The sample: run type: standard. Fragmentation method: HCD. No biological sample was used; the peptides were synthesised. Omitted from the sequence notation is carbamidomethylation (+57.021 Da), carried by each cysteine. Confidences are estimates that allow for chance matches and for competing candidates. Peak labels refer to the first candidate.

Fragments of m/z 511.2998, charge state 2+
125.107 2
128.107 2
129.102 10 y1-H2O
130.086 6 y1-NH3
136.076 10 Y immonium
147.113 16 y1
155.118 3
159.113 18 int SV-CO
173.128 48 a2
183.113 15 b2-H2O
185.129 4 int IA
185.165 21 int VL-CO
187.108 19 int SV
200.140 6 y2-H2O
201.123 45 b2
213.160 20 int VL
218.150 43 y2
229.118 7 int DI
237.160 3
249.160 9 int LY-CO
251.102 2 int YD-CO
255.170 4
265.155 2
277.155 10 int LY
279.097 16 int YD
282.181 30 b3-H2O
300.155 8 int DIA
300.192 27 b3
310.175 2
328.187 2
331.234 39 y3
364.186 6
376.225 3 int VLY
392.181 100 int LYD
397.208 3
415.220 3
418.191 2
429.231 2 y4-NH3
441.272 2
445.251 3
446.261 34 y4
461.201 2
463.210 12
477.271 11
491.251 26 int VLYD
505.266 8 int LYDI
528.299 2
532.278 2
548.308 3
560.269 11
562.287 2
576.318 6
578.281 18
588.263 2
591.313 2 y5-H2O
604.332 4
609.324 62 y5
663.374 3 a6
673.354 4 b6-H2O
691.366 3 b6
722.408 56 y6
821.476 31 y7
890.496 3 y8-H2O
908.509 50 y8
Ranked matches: {"ISVLYDIAK": "99%"}
Chemical formula: C48H80N10O14
Monoisotopic mass: 1020.5855 Da
Mass error: -0.5 ppm
Share of listed intensity explained: 88%
Bond coverage: 8 of 8
Precursor neutral mass: 1020.585 Da